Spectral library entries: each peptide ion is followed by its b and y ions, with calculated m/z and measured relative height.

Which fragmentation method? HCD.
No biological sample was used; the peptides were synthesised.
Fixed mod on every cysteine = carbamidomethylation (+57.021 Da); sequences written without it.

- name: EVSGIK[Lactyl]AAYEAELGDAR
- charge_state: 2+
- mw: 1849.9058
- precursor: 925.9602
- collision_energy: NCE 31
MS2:
  175.119 = 0.183 = y1
  229.118 = 0.173 = b2
  246.156 = 1.000 = y2
  316.150 = 0.075 = b3
  361.183 = 0.072 = y3
  373.172 = 0.229 = b4
  418.204 = 0.174 = y4
  486.256 = 0.151 = b5
  531.289 = 0.196 = y5
  660.331 = 0.097 = y6
  683.336 = 0.007 = y12++
  686.372 = 0.047 = b6
  717.362 = 0.007 = b13++
  731.368 = 0.364 = y7
  757.409 = 0.024 = b7
  803.386 = 0.003 = b15++
  828.446 = 0.024 = b8
  860.411 = 0.267 = y8
  1023.474 = 0.408 = y9
  1094.511 = 0.522 = y10
  1120.552 = 0.031 = b10
  1165.548 = 0.663 = y11
  1365.664 = 0.324 = y12
  1535.770 = 0.018 = y14
  1605.764 = 0.014 = b15
  1622.802 = 0.021 = y15
//

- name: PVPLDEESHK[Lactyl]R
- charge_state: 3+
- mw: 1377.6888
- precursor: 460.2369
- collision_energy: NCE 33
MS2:
  175.119 = 1.000 = y1
  197.128 = 0.279 = b2
  375.235 = 0.129 = y2
  429.209 = 0.061 = y6++
  486.723 = 0.129 = y7++
  512.294 = 0.049 = y3
  543.265 = 0.160 = y8++
  591.791 = 0.279 = y9++
  599.326 = 0.156 = y4
  641.325 = 0.087 = y10++
  728.369 = 0.125 = y5
  857.411 = 0.188 = y6
  972.438 = 0.555 = y7
  1085.522 = 0.229 = y8
//

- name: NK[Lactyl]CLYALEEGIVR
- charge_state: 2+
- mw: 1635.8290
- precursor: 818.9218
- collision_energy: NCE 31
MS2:
  175.119 = 0.616 = y1
  274.187 = 0.046 = y2
  315.166 = 1.000 = b2
  387.271 = 0.019 = y3
  444.293 = 0.122 = y4
  573.336 = 0.152 = y5
  588.281 = 0.013 = b4
  702.378 = 0.347 = y6
  751.344 = 0.027 = b5
  815.462 = 0.249 = y7
  822.381 = 0.020 = b6
  886.499 = 0.776 = y8
  935.466 = 0.004 = b7
  1049.563 = 0.729 = y9
  1162.647 = 0.321 = y10
  1193.551 = 0.044 = b9
  1322.677 = 0.040 = y11
  1363.656 = 0.011 = b11
//

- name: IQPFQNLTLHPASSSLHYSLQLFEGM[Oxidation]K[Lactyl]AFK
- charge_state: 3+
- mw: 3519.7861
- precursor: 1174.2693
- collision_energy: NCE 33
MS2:
  147.113 = 1.000 = y1
  242.150 = 0.739 = b2
  294.181 = 0.236 = y2
  365.218 = 0.335 = y3
  565.334 = 0.364 = y4
  769.391 = 0.243 = y6
  898.434 = 0.324 = y7
  1192.647 = 0.657 = b10
  1486.761 = 0.318 = y12
//

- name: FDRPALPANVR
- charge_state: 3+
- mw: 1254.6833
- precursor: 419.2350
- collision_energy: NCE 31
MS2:
  175.119 = 0.308 = y1
  194.619 = 0.005 = y3++
  210.106 = 0.007 = b3++
  258.632 = 0.021 = b4++
  263.103 = 0.023 = b2
  274.187 = 0.045 = y2
  278.664 = 0.703 = y5++
  294.150 = 0.079 = b5++
  350.692 = 0.022 = b6++
  388.230 = 0.163 = y3
  399.219 = 0.039 = b7++
  459.267 = 0.464 = y4
  497.301 = 0.037 = y9++
  516.257 = 0.009 = b4
  541.293 = 0.007 = b10++
  554.815 = 0.033 = y10++
  556.320 = 1.000 = y5
  587.294 = 0.627 = b5
  669.404 = 0.017 = y6
  700.378 = 0.422 = b6
  837.494 = 0.001 = y8
  868.468 = 0.006 = b8
//

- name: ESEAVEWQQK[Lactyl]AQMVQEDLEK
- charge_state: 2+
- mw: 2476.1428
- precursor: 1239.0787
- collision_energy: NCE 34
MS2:
  147.113 = 0.457 = y1
  217.082 = 0.365 = b2
  276.155 = 0.553 = y2
  346.124 = 0.731 = b3
  389.239 = 0.586 = y3
  417.162 = 0.720 = b4
  504.266 = 0.645 = y4
  516.230 = 0.306 = b5
  633.309 = 0.778 = y5
  644.296 = 0.339 = b10++
  761.368 = 0.828 = y6
  831.352 = 0.355 = b7
  860.436 = 1.000 = y7
  991.477 = 0.824 = y8
  1101.505 = 0.346 = b18++
  1119.535 = 0.414 = y9
  1190.572 = 0.987 = y10
  1390.688 = 0.386 = y11
//

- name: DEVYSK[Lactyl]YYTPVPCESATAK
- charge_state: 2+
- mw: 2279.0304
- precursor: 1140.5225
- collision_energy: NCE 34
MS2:
  147.113 = 0.086 = y1
  218.150 = 0.064 = y2
  245.077 = 1.000 = b2
  319.198 = 0.110 = y3
  344.145 = 0.929 = b3
  390.235 = 0.138 = y4
  477.267 = 0.246 = y5
  507.209 = 0.216 = b4
  594.241 = 0.066 = b5
  606.309 = 0.147 = y6
  794.357 = 0.149 = b6
//